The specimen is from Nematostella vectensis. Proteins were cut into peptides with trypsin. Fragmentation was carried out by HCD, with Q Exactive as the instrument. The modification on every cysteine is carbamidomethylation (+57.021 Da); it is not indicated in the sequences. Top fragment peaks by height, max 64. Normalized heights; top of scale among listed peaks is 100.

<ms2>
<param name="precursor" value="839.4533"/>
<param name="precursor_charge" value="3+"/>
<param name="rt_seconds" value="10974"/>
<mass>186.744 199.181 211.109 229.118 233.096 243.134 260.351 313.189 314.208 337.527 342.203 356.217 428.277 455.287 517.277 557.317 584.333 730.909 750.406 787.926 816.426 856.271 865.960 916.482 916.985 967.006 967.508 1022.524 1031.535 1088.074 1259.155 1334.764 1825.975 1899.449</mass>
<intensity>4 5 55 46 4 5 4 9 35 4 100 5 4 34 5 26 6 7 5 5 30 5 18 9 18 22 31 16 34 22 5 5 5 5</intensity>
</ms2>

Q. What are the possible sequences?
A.
#1 (ac)-SVILETTVGDIVVDLFTDERPR - confident, 99%

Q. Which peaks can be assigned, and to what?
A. 428.277 (y3), 557.317 (y4), 517.277 (y8++), 787.926 (y13++), 816.426 (y14++), 865.960 (y15++), 916.482 (y16++), 967.006 (y17++), 1031.535 (y18++), 1088.074 (y19++), 229.118 (b2), 342.203 (b3), 455.287 (b4), 584.333 (b5), 1022.524 (y18-H2O++), 211.109 (b2-H2O), 314.208 (a3), 243.134 (LE internal), 356.217 (ILE internal), 916.985 (y16++ M+1), 967.508 (y17++ M+1)

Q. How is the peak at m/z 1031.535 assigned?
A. m/z 1031.535 = y18++; the last 18 residues (ETTVGDIVVDLFTDERPR), charge 2+.

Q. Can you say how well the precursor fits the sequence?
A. The m/z calculates to 839.4463, so the error is +8.4 ppm.

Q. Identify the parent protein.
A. Peptidyl-prolyl cis-trans isomerase (NEMVEDRAFT_v1g96234, A7RWQ2), residues 2 to 23.